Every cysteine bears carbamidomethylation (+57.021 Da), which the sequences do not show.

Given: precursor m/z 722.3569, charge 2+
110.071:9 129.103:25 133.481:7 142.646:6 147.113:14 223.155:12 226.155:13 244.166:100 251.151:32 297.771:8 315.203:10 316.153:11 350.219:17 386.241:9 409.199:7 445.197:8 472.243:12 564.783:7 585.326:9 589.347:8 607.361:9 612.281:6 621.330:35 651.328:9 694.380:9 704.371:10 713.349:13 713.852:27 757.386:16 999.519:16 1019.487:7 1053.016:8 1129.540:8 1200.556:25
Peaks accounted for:
129.10	y1-H2O
147.11	y1
226.16	y2-H2O
244.17	y2
315.20	y3
316.15	b3
386.24	y4
445.20	b4
564.78	y10^2
621.33	y11^2
713.35	parent-H2O^2
713.85	parent-NH3^2
757.39	y7
999.52	y9
1200.56	b11
Possible peptides:
1. SDLENKNQEAAPK (prob. 99%)
Mods: none
Matched intensity: 63%
Bond coverage: 8 of 12
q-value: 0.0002
Residues the ladder does not order: S1-D2, N5-K6, N7-E9

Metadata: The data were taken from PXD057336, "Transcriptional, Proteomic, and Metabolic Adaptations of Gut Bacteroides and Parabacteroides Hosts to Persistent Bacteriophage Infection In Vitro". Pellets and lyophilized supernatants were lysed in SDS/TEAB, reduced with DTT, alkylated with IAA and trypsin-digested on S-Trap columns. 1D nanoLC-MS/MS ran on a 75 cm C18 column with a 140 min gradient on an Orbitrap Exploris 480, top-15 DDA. Protein cleavage by trypsin. Instrument: Orbitrap Exploris 480 (fragmentation by HCD).